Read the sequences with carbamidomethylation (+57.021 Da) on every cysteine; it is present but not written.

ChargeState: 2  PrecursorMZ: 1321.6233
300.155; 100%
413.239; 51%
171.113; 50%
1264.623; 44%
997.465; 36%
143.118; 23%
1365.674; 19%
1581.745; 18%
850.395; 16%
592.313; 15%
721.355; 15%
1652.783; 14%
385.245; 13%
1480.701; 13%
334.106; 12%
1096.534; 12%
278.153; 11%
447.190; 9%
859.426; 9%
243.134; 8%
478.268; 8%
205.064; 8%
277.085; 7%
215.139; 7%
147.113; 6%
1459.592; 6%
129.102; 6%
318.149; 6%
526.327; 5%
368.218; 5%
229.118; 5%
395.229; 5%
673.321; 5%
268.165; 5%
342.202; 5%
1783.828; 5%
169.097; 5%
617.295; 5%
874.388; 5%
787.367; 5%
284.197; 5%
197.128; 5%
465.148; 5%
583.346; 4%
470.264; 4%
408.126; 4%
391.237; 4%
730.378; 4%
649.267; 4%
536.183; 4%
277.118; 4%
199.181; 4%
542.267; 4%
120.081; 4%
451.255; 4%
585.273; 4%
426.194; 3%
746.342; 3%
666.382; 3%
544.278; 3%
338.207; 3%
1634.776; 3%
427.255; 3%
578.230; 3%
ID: AVEIIGM[Oxidation]EMATDTPAVFEENSLMK
How sure: very strong, 99%
Modifications: oxidation on M7 | Formula: C113H184N26O40S3 | Precursor mass error: -0.2 ppm | Share of listed intensity explained: 90% | Bonds covered: 21 of 23 | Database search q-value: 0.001 | Stretches of unproven order: A1-V2, P14-A15
Explained peaks: b3 = 300.155; b4 = 413.239; b2 = 171.113; y11 = 1264.623; y8 = 997.465; a2 = 143.118; y12 = 1365.674; y14 = 1581.745; y7 = 850.395; y5 = 592.313; y6 = 721.355; y15 = 1652.783; a4 = 385.245; y13 = 1480.701; internal GM[Oxidation]E = 334.106; y9 = 1096.534; y2 = 278.153; internal IGM[Oxidation]E = 447.190; b8 = 859.426; internal EI = 243.134; y4 = 478.268; internal GM[Oxidation] = 205.064; internal M[Oxidation]E = 277.085; internal EI-CO = 215.139; y1 = 147.113; y1-H2O = 129.102; internal IGM[Oxidation] = 318.149; b5 = 526.327; internal VE = 229.118; b4-H2O = 395.229; internal PAVFEE = 673.321; internal PAV = 268.165; internal VEI = 342.202; y16 = 1783.828; internal PA = 169.097; internal IIG = 284.197; internal GM[Oxidation]EM = 465.148; b6 = 583.346; internal M[Oxidation]EM = 408.126; y3 = 391.237; b7 = 730.378; internal FE = 277.118; immonium F = 120.081; b7-CH4SO = 666.382; internal PAVFE = 544.278; y15-H2O = 1634.776

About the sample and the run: The study's record names Spodoptera frugiperda and Trichoplusia ni. Sample details: strain: Sf21; material: cells; extract: tryptic peptides, high pH reversed-phase prefractionated; method: MaxQuant Andromeda peak list, HCD FTMS. The digest was prepared with trypsin. Fragment peaks have been charge-reduced to 1+ wherever their charge could be determined.